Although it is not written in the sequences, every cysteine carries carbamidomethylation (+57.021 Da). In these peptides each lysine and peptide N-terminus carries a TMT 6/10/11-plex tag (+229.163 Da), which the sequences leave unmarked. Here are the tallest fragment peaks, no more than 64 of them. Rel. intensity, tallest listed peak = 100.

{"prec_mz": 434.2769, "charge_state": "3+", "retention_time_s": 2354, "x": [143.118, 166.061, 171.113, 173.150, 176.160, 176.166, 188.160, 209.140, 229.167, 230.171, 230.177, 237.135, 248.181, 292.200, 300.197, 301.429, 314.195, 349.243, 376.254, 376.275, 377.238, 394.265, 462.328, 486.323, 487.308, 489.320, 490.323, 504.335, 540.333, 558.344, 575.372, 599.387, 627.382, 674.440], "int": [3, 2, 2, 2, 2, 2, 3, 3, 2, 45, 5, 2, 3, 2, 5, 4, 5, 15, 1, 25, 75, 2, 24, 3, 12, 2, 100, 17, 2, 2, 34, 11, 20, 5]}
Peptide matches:
* FIHVAQK	99%
Mods: only the fixed ones; Molecular formula: C56[13C]8H103N13[15N]2O13; Calculated mass: 1299.8069 Da; Error: +1.5 ppm; Backbone bonds with an ion: 6 of 6; From protein: RAS guanyl-releasing protein 1 (Rasgrp1, Q9Z1S3); Position in protein: 278-284; Precursor neutral mass: 1299.809 Da
Identified fragments:
m/z 376.275: y1
m/z 504.335: y2
m/z 575.372: y3
m/z 674.440: y4
m/z 377.238: b1
m/z 490.323: b2
m/z 627.382: b3
m/z 314.195: b3++
m/z 486.323: y2-H2O
m/z 487.308: y2-NH3
m/z 558.344: y3-NH3
m/z 349.243: a1
m/z 462.328: a2
m/z 599.387: a3
m/z 143.118: internal VA-CO
m/z 171.113: internal VA
m/z 209.140: internal HV-CO
m/z 237.135: internal HV
m/z 230.171: tag ion

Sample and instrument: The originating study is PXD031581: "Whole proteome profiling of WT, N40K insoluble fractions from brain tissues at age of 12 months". organism=Mus musculus. Sample conditions: run type: fraction series; material: hippocampus; time: 12 months of age; extract: RIPA-insoluble fraction (8 M urea, 2% SDS); tmt mix: wild type and N40K transgenic; fraction: 34. Enzymatic digestion was performed using trypsin. Precursors were fragmented using HCD; instrument: Q Exactive HF.